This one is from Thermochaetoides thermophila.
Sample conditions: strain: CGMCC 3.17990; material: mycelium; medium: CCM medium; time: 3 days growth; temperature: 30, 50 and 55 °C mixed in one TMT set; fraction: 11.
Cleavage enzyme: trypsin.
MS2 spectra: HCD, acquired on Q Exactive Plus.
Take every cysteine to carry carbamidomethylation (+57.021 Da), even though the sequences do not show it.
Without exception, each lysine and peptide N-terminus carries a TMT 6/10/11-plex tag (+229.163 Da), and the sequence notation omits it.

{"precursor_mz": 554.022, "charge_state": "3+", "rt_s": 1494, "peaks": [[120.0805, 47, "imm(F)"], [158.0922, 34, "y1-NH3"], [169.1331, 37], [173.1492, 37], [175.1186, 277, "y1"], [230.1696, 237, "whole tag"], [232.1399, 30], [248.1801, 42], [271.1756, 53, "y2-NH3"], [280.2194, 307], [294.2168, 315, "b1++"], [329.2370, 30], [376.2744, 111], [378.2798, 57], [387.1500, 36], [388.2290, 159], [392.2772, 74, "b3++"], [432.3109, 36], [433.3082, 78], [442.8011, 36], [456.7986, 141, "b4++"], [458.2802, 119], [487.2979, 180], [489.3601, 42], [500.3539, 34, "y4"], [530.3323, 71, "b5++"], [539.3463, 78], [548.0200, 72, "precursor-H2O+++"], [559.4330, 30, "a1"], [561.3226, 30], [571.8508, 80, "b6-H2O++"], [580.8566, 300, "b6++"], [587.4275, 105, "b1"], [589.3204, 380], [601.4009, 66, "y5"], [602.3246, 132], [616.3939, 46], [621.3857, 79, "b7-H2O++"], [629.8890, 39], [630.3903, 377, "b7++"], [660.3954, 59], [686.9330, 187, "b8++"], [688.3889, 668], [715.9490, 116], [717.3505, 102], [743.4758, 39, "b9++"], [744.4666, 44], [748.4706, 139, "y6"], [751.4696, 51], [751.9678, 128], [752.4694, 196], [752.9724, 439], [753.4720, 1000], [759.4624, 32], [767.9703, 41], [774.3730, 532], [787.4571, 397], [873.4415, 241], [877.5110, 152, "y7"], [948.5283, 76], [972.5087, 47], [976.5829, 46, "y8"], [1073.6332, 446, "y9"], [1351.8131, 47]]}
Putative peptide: KPVEFTVILR
Conf.: near certain, 99%
Formula: C73[13C]8H136N16[15N]2O18; Calculated monoisotopic mass: 1659.0489 Da; Explained intensity: 35%